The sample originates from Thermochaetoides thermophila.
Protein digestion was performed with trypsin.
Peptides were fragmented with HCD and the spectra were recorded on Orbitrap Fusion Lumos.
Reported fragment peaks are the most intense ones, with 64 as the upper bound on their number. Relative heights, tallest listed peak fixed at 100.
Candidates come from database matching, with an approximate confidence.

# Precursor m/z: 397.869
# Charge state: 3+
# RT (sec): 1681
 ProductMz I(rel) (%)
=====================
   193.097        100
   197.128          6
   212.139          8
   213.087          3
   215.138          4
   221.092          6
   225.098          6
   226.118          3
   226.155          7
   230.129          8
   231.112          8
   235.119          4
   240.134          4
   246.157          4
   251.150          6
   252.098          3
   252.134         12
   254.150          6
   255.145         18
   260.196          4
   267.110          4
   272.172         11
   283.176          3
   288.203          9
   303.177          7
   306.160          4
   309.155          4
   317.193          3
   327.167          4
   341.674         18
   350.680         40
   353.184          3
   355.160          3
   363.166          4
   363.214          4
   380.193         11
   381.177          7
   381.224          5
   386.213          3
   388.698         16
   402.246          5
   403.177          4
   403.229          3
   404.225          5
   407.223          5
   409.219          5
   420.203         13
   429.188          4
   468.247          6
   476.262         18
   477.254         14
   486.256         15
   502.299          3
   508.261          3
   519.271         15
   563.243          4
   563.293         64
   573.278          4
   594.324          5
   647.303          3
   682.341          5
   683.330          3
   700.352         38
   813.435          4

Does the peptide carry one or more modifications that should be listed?
The answer is no.

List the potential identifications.
GYGTIHSGFPR
Est. probability: 99%
Runners-up: none

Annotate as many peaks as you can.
[(272.17, "y2"), (476.26, "y4"), (563.29, "y5"), (700.35, "y6"), (350.68, "y6^2"), (813.44, "y7"), (407.22, "y7^2"), (486.26, "y9^2"), (221.09, "b2"), (255.15, "y2-NH3"), (682.34, "y6-H2O"), (683.33, "y6-NH3"), (341.67, "y6-H2O^2"), (477.25, "y9-H2O^2"), (193.10, "a2"), (197.13, "internal TI-H2O"), (215.14, "internal TI"), (225.10, "internal HS"), (251.15, "internal IH"), (409.22, "internal GTIH"), (429.19, "internal HSGF")]

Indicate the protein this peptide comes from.
Putative transporter protein (CTHT_0004080, G0RZT1, Chaetomium thermophilum), residues 285 to 295.

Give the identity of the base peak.
The peak at m/z 193.097 comes from a2, that is, the first 2 residues (GY), charge 1+, minus CO.

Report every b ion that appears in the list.
b2.

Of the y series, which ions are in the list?
y2, y4, y5, y6, y7 and y9.